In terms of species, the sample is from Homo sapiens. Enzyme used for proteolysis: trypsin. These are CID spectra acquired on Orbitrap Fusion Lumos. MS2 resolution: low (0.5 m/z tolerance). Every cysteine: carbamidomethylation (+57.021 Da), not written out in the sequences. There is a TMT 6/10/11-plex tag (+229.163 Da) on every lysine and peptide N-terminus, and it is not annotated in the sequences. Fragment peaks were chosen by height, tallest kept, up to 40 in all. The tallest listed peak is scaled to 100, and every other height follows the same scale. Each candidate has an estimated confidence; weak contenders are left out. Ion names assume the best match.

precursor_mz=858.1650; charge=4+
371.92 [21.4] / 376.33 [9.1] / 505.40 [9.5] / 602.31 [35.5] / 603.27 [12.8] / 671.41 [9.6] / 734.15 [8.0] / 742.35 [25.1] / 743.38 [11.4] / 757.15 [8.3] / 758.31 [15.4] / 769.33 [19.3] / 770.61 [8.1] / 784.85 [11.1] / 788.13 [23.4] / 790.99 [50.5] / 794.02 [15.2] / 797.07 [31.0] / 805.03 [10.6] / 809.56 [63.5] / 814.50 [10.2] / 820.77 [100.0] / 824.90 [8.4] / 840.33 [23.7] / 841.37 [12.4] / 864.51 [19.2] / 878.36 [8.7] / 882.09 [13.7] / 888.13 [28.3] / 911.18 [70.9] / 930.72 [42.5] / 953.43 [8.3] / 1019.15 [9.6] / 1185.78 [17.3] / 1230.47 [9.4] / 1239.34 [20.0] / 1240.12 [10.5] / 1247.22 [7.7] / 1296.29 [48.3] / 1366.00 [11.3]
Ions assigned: 371.92 y5-H3PO4++, 376.33 y1, 505.40 y2, 602.31 y3, 603.27 y3 M+1, 671.41 y4-H3PO4, 734.15 b14-H2O+++, 742.35 y5-H3PO4, 743.38 y5-H3PO4 M+1, 769.33 y4, 809.56 a3, 840.33 y5, 841.37 y5 M+1, 911.18 b20-H3PO4+++, 930.72 b11++, 953.43 y6, 1019.15 b22+++, 1239.34 b17++, 1366.00 b20-H3PO4++
Match: HIKEEPLS[Phospho]EEEPCTSTAIAS[Phospho]PEK
Confidence in the match: 40%
Alternative assignments: HIKEEPLSEEEPCTS[Phospho]TAIAS[Phospho]PEK (25%); HIKEEPLSEEEPCT[Phospho]STAIAS[Phospho]PEK (15%); HIKEEPLSEEEPCTST[Phospho]AIAS[Phospho]PEK (10%)
The fragments leave the site open.